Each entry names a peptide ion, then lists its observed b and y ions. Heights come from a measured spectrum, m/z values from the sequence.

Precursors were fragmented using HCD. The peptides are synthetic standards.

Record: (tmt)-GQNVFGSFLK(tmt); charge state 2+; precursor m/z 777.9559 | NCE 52
287.192|70% = b1
376.276|35% = y1
415.250|75% = b2
489.360|9% = y2
529.293|100% = b3
628.362|18% = b4
636.428|3% = y3
723.460|1% = y4
775.430|7% = b5
780.482|2% = y5
832.451|5% = b6
919.484|2% = b7

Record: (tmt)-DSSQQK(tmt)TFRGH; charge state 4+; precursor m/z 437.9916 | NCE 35
156.077|100% = y1
213.098|6% = y2
345.197|40% = b1
432.229|40% = b2
487.790|53% = y6++
516.268|15% = y4
519.261|39% = b3
551.820|38% = y7++
566.822|6% = b6++
615.849|7% = y8++
617.315|29% = y5
647.320|19% = b4

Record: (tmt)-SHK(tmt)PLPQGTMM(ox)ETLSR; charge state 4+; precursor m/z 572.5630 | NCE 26
175.119|7% = y1
262.151|11% = y2
341.223|26% = b5+++
373.574|4% = b6+++
375.235|11% = y3
376.684|15% = y6++
406.263|30% = b3++
416.261|33% = b7+++
435.268|19% = b8+++
442.204|22% = y7++
468.950|30% = b9+++
476.283|26% = y4
492.728|4% = y8++
511.332|100% = b5++
512.630|19% = b10+++
561.642|19% = b11+++
604.656|11% = b12+++
605.325|48% = y5
623.887|30% = b7++
633.794|19% = y11++
638.339|4% = b13+++
652.398|30% = b8++
702.922|33% = b9++
752.361|52% = y6
768.442|15% = b10++
883.401|30% = y7
984.449|4% = y8
1041.470|15% = y9

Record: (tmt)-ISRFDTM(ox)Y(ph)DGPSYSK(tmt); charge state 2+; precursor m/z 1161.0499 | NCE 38
343.254|10% = b1
376.276|35% = y1
430.286|5% = b2
463.308|31% = y2
586.387|12% = b3
626.371|17% = y3
713.403|4% = y4
733.456|4% = b4
810.456|14% = y5
848.483|51% = b5
867.477|100% = y6
949.530|4% = b6
982.504|3% = y7
1225.534|2% = y8
1454.622|3% = b9
1473.617|2% = y10

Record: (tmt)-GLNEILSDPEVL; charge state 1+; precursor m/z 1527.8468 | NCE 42
287.192|43% = b1
400.276|28% = b2
514.319|62% = b3
643.361|100% = b4
756.445|18% = b5
869.529|4% = b6
956.561|1% = b7
1071.588|4% = b8

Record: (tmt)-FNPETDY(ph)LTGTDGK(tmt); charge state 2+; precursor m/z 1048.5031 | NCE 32
376.276|19% = y1
377.239|32% = b1
433.297|100% = y2
491.282|76% = b2
548.324|16% = y3
649.372|6% = y4
706.393|20% = y5
717.377|20% = b4
803.366|4% = y12++
807.441|17% = y6
818.425|7% = b5
860.387|4% = y13++
920.525|9% = y7
933.452|29% = b6
1163.555|14% = y8
1176.481|5% = b7
1278.582|4% = y9
1289.565|5% = b8
1379.629|8% = y10
1605.725|19% = y12
1663.709|12% = b12
1719.768|5% = y13
1720.730|4% = b13

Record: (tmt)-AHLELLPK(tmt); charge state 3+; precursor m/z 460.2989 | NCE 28
219.637|1% = b2++
237.168|28% = y2++
276.179|6% = b3++
293.710|2% = y3++
340.700|81% = b4++
376.276|8% = y1
397.242|98% = b5++
438.266|12% = b2
453.784|6% = b6++
473.328|100% = y2
551.350|3% = b3
586.413|5% = y3
680.393|10% = b4
699.497|3% = y4
793.477|8% = b5
906.561|3% = b6

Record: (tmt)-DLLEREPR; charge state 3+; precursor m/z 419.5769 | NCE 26
175.119|6% = y1
272.172|79% = y2
279.161|12% = y4++
345.197|17% = b1
400.225|2% = y6++
401.214|4% = y3
428.758|20% = b5++
456.767|25% = y7++
458.281|20% = b2
493.279|100% = b6++
541.806|4% = b7++
571.365|10% = b3
700.408|7% = b4

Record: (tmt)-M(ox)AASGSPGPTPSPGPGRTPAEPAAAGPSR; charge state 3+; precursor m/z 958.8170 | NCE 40
175.119|15% = y1
359.204|4% = y3
377.206|9% = b1
416.225|9% = y4
448.243|7% = b2
487.262|7% = y5
519.280|6% = b3
558.299|5% = y6
606.312|2% = b4
629.337|2% = y7
640.839|2% = y13++
663.333|4% = b5
669.350|1% = y14++
717.876|4% = y15++
726.389|66% = y8
746.387|1% = y16++
750.365|10% = b6
794.913|19% = y17++
838.429|3% = y18++
855.432|4% = y9
886.956|20% = y19++
904.440|4% = b8
926.469|4% = y10
937.479|100% = y20++
986.006|7% = y21++
1014.516|5% = y22++
1023.522|39% = y11
1063.043|35% = y23++
1075.031|1% = b21++
1102.540|3% = b10
1106.559|8% = y24++
1124.569|16% = y12
1135.070|16% = y25++
1178.586|14% = y26++
1199.593|1% = b11
1214.104|13% = y27++
1249.623|25% = y28++
1258.624|1% = b26++
1286.625|1% = b12
1307.150|2% = b27++

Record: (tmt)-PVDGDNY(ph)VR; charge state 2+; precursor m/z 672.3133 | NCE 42
175.119|100% = y1
274.187|11% = y2
327.223|4% = b1
426.291|31% = b2
517.217|9% = y3
541.318|70% = b3
598.340|8% = b4
631.260|91% = y4
713.367|41% = b5
746.287|3% = y5
803.308|87% = y6
827.410|43% = b6
918.335|14% = y7
1017.404|6% = y8
1070.439|11% = b7

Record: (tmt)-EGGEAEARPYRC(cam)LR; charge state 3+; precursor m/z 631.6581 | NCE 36
175.119|40% = y1
288.203|8% = y2
359.213|13% = b1
416.234|4% = b2
432.729|7% = y6++
448.234|7% = y3
473.256|7% = b3
515.262|31% = b8++
546.298|94% = y8++
602.298|48% = b4
604.335|5% = y4
646.338|27% = y10++
673.335|25% = b5
723.370|8% = b11++
767.881|17% = y13++
802.378|100% = b6
803.386|31% = b12++
859.928|39% = b13++
864.451|20% = y6
873.415|10% = b7